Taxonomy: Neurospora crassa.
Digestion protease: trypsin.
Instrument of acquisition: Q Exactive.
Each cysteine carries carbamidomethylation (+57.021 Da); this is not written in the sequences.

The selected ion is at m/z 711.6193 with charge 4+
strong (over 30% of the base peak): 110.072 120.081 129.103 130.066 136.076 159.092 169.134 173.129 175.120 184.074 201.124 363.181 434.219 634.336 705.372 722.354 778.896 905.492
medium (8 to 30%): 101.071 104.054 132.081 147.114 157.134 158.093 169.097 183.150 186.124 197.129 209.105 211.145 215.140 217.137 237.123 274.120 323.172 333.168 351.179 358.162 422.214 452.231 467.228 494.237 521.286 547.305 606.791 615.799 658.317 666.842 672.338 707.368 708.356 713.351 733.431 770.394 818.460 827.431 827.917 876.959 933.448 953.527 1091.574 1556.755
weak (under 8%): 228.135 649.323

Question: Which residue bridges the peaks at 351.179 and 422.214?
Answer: The difference is 71.035, which corresponds to alanine (A), residue mass 71.037.

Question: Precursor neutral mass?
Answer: Subtract 1.00728 from the m/z and multiply the result by 4: 2842.448 Da.

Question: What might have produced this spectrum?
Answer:
- NVHAVIVGEHGDSQLPVWSLASIAGMR (99%)

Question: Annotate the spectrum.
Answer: Q immonium at 101.071 | M immonium at 104.054 | H immonium at 110.072 | y1-NH3+ at 158.093 | W immonium at 159.092 | internal PV-CO at 169.134 | internal SL-CO at 173.129 | y1+ at 175.120 | internal LP-CO at 183.150 | a2+ at 186.124 | internal PV at 197.129 | internal SL at 201.124 | internal HA at 209.105 | internal LP at 211.145 | internal WS at 274.120 | b3-H2O+ at 333.168 | b3+ at 351.179 | y3+ at 363.181 | b4+ at 422.214 | y4+ at 434.219 | b5+ at 521.286 | y5+ at 547.305 | y6+ at 634.336 | b13-H2O++ at 649.323 | b13++ at 658.317 | y7+ at 705.372 | precursor-NH3++++ at 707.368 | b14-H2O++ at 713.351 | b14++ at 722.354 | b7+ at 733.431 | b15-NH3++ at 770.394 | b15++ at 778.896 | y8+ at 818.460 | b16++ at 827.431 | b17++ at 876.959 | y9+ at 905.492 | y10+ at 1091.574

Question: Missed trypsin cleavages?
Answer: None.

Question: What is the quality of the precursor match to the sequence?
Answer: -2.4 ppm, based on a calculated m/z of 711.6210.